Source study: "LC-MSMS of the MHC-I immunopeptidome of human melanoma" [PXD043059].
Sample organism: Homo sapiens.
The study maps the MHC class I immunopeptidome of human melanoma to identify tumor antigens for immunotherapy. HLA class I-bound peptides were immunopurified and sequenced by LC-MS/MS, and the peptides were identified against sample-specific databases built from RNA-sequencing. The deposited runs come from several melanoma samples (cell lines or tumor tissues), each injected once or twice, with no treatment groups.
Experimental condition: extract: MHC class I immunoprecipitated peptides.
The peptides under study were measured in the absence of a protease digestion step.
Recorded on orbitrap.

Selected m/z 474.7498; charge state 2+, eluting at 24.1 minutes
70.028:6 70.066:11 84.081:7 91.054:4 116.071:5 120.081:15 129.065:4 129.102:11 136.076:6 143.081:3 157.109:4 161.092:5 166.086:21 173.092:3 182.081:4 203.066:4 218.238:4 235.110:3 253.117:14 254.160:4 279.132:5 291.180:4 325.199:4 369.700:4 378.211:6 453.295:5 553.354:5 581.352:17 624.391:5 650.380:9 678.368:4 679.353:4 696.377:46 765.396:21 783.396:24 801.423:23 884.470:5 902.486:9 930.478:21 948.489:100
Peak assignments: 948.489 parent, 696.377 b7, 166.086 y1, 765.396 b8-H2O, 581.352 b6, 120.081 Imm-F, 253.117 y2, 70.066 Imm-P, 84.081 Imm-K-NH3, 453.295 b4, 553.354 a6, 291.180 b6++, 129.065 int(GA), 203.066 int(DS), 678.368 b7-H2O, 325.199 b3, 679.353 b7-NH3, 254.160 b2, 235.110 y2-H2O
Call: RPAKGADSF
Posterior probability: 0.99
Not ruled out: -
PTMs: none
Formula: C41H65N13O13
Theoretical neutral mass: 947.4825 Da
Precursor mass error: +2.7 ppm
Share of listed intensity explained: 64%
Bonds covered: 6 of 8
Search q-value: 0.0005
Protein match: Anion exchange protein 2 (SLC4A2, P04920)
Species: Homo sapiens
Order taken from the database: R1-P2, G5-A6